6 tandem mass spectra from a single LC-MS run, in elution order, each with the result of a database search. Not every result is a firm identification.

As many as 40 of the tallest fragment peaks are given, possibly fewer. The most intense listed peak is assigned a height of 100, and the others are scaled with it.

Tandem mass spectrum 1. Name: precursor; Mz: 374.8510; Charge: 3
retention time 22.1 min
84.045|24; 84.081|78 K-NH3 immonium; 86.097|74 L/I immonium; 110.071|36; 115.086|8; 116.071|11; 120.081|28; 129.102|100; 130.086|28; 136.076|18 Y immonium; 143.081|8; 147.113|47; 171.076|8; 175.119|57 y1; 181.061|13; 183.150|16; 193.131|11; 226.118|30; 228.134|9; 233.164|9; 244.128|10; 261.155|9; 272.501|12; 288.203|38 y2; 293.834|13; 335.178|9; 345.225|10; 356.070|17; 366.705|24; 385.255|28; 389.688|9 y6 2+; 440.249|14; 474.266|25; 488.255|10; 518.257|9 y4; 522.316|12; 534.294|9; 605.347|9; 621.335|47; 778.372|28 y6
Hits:
#1 TDKPYDDIR, probability 65%
#2 anything else, probability 35%
Precursor neutral mass: 1121.531 Da

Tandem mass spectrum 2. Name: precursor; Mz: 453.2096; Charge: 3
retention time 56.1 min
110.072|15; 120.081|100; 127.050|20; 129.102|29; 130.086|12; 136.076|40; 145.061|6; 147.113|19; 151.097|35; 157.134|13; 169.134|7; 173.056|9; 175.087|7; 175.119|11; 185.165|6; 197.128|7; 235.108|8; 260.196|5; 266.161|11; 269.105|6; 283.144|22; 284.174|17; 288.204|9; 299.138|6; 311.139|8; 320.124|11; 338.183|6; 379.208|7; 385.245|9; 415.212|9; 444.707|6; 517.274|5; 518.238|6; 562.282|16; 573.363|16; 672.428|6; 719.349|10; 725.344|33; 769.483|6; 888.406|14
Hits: unidentified
Precursor neutral mass: 1356.607 Da

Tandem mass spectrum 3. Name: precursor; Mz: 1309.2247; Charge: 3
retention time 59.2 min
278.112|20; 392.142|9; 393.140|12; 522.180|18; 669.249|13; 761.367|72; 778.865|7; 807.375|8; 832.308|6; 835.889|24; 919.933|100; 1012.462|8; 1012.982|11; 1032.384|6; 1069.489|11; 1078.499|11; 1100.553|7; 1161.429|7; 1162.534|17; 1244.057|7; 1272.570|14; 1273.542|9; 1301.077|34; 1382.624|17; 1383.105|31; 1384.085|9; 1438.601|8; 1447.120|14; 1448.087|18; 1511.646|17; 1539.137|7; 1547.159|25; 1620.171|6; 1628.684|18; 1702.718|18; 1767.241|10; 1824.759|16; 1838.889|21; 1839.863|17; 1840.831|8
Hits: unassigned
Precursor neutral mass: 3924.652 Da

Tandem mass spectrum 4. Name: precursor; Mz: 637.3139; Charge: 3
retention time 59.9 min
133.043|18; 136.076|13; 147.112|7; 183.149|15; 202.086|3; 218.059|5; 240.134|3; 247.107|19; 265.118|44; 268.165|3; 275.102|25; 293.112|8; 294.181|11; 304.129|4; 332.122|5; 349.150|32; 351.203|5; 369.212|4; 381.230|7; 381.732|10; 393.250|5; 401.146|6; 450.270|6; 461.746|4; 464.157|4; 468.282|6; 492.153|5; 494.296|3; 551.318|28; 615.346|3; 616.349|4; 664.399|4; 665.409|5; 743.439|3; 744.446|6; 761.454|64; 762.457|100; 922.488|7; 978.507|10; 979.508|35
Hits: no confident match
Precursor neutral mass: 1908.920 Da
Seems to contain ions of: EYGC(cam)PIGTVFK, charge 2, m/z 635.81; its peaks: y1 147.112, b2 293.112, y2 294.181, y3 393.250, y4 494.296, y5 551.318, y6 664.399, y7 761.454, y9 978.507

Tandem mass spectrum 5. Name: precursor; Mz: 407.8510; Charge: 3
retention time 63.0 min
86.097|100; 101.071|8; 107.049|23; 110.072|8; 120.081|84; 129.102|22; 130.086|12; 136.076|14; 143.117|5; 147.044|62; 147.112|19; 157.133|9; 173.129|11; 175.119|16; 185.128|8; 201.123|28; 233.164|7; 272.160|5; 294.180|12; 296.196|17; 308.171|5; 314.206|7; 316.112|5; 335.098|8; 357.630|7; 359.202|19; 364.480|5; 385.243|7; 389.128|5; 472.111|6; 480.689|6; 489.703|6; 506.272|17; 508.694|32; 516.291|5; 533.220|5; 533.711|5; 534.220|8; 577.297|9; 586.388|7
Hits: no confident match
Precursor neutral mass: 1220.531 Da

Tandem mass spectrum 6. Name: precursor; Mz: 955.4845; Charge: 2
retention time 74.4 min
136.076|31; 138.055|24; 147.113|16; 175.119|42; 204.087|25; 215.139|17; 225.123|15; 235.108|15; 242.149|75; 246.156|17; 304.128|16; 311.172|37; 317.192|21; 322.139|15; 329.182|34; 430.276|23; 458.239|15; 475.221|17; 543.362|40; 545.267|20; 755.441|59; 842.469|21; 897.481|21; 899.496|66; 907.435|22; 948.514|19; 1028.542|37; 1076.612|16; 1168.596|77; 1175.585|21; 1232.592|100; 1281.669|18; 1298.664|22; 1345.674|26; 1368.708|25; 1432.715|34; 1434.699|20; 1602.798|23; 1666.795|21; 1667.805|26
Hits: no peptide assigned
Precursor neutral mass: 1908.954 Da
Seems to contain ions of: IQSFSIGM(ox)EGSPDILAAR, charge 2, m/z 954.48; its peaks: y1 175.119, b2 242.149, y2 246.156, y3 317.192, b3 329.182, y4 430.276, y5 543.362, y7 755.441, y8 842.469, y9 899.496, y10 1028.542, y12 1232.592, y13 1345.674, y14 1432.715

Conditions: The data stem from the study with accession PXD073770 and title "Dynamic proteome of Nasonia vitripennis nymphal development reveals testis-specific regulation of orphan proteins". Sample organism: Nasonia vitripennis. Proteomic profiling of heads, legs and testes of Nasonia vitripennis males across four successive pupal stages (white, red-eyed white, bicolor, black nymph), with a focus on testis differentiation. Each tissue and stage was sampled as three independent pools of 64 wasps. Peptides were generated by digestion with trypsin. Data were collected on Q Exactive HF.